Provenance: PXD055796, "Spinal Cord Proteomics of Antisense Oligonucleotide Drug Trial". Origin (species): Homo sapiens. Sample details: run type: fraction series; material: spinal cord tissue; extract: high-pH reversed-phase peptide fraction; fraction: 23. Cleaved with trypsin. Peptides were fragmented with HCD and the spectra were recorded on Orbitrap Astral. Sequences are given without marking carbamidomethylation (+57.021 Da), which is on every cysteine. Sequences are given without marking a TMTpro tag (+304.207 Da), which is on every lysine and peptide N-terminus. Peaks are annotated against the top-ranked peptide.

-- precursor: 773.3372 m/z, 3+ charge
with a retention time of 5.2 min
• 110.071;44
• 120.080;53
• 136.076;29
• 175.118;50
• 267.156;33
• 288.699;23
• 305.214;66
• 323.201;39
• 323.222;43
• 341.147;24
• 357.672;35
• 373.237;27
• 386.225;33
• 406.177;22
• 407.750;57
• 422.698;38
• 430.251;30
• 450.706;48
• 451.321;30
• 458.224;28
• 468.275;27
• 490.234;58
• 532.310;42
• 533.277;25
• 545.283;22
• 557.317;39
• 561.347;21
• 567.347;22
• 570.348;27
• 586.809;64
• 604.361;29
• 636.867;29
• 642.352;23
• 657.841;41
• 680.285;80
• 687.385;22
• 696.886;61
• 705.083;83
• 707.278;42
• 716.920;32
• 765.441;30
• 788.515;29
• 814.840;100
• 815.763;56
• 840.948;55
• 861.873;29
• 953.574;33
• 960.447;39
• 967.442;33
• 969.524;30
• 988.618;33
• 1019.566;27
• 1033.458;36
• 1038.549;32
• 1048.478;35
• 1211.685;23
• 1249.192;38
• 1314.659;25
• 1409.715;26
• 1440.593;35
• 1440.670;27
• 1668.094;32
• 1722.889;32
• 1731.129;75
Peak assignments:
ion	m/z
y1	175.12
intact tag	305.21
y5	707.28
y8	1048.48
y11	1440.59
Sequence: TNDDQTMCLDINECER
Reliability: very likely, 90%
Share of listed intensity explained: 9%
Backbone bonds with an ion: 4 of 15
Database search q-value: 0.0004
Source protein: Fibrillin-1 (FBN1, P35555)
Location: 1882-1897
Stretches of unproven order: T1-Q5, T6-C8, L9-I11, N12-E15